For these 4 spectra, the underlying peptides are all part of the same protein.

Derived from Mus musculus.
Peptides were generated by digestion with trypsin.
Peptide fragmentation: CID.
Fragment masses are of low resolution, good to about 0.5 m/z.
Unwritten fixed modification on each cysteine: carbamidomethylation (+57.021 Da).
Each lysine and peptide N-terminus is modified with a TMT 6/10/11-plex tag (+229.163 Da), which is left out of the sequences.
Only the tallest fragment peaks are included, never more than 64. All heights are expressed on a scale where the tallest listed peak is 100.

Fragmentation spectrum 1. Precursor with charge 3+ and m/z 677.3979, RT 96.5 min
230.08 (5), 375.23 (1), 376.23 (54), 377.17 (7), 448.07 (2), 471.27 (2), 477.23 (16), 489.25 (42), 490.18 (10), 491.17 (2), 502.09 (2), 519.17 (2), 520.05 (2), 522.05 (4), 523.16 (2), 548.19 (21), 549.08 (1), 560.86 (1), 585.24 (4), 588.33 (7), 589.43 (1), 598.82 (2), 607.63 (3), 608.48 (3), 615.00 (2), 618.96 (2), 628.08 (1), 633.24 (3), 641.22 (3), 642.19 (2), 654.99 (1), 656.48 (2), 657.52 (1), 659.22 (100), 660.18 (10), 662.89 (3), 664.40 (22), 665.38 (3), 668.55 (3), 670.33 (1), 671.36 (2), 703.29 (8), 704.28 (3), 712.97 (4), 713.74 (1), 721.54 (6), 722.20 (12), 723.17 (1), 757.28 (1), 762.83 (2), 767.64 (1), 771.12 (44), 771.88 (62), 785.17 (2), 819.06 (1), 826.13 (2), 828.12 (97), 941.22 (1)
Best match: ILELQDTGDLDVLK (prob. 99%)
Peak annotations: y1 at 376.23; y2 at 489.25; y3 at 588.33; y4 at 703.29; b3 at 585.24; b10^2+ at 664.40; b11^2+ at 722.20; b12^2+ at 771.88; b13^2+ at 828.12; b11-H2O^2+ at 712.97; y1 iso1 at 377.17; y2 iso1 at 490.18; y3 iso1 at 589.43; y4 iso1 at 704.28

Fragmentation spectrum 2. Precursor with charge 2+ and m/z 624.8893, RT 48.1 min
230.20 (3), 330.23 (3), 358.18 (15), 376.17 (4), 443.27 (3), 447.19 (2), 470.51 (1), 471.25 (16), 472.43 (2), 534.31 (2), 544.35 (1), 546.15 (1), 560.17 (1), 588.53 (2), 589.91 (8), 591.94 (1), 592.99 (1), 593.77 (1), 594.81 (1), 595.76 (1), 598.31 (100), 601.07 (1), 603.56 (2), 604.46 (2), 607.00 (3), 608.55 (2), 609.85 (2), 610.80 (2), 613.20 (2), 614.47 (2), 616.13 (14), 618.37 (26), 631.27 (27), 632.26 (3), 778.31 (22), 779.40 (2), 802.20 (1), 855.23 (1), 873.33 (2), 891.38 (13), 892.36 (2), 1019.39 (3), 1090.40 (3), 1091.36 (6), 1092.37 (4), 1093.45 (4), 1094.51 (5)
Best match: QIFPSAK (prob. 99%)
Peak annotations: y1 at 376.17; y2 at 447.19; y3 at 534.31; y4 at 631.27; y5 at 778.31; y6 at 891.38; b1 at 358.18; b2 at 471.25; b3 at 618.37; a1 at 330.23; a2 at 443.27; precursor-H2O^2+ at 616.13; b2 iso1 at 472.43; y4 iso1 at 632.26; y5 iso1 at 779.40; y6 iso1 at 892.36

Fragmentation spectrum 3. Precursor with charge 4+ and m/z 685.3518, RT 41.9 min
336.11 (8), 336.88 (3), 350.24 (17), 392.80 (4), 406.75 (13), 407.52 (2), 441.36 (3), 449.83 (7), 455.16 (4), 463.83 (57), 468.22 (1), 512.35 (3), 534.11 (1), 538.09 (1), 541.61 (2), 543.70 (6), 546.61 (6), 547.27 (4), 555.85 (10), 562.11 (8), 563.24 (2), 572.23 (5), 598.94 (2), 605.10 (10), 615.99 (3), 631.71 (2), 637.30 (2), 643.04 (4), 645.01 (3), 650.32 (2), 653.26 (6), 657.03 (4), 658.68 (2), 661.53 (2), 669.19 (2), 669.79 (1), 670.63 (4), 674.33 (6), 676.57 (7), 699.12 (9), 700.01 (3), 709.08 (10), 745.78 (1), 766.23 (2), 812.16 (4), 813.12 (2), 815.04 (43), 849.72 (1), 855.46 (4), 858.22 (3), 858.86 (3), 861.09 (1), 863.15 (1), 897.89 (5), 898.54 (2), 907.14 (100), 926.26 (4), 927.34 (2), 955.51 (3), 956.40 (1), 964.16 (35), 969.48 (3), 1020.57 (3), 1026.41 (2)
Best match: TACHLNPSPDGEAYTLASRPPVR (prob. 99%)
Peak annotations: y13^2+ at 709.08; y14^2+ at 766.23; y15^2+ at 815.04; y16^2+ at 858.22; y17^2+ at 907.14; y17^3+ at 605.10; y18^2+ at 964.16; y19^2+ at 1020.57; b3 at 562.11; b4 at 699.12; b4^2+ at 350.24; b5 at 812.16; b5^2+ at 406.75; b6 at 926.26; b6^2+ at 463.83; b8^2+ at 555.85; b3 iso1 at 563.24; b4 iso1 at 700.01; b5 iso1 at 813.12; b6 iso1 at 927.34

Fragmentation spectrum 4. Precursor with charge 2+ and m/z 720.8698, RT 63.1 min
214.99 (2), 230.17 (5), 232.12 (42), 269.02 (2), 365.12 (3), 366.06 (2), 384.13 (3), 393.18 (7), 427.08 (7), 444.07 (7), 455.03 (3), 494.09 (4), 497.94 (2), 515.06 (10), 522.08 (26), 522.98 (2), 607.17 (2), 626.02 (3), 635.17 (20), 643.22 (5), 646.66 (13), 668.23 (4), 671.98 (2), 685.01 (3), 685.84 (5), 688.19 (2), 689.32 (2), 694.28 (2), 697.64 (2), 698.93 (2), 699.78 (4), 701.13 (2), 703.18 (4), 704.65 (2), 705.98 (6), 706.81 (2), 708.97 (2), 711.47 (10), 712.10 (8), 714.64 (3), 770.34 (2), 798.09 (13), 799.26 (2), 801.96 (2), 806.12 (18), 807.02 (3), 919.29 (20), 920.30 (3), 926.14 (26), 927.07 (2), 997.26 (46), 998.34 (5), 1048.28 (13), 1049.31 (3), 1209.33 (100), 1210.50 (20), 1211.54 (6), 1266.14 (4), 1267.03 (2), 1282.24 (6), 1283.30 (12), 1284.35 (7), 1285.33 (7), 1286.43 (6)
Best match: YEIYQAPDGR (prob. 99%)
Peak annotations: y2 at 232.12; y4 at 444.07; y5 at 515.06; y6 at 643.22; y7 at 806.12; y8 at 919.29; y9 at 1048.28; b1 at 393.18; b2 at 522.08; b3 at 635.17; b4 at 798.09; b5 at 926.14; b6 at 997.26; b8 at 1209.33; y4-NH3 at 427.08; y6-NH3 at 626.02; a1 at 365.12; a2 at 494.09; precursor-H2O^2+ at 711.47; b2 iso1 at 522.98; b4 iso1 at 799.26; y7 iso1 at 807.02; y8 iso1 at 920.30; b5 iso1 at 927.07; b6 iso1 at 998.34; y9 iso1 at 1049.31; b8 iso1 at 1210.50

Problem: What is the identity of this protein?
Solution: Glutamate receptor ionotropic, delta-1 (Grid1, Q61627).

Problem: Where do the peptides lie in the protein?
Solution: TACHLNPSPDGEAYTLASRPPVR (126-148), QIFPSAK (283-289), YEIYQAPDGR (482-491), ILELQDTGDLDVLK (788-801).

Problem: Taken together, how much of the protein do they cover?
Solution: Covered: 54 of 1009 residues = 5%.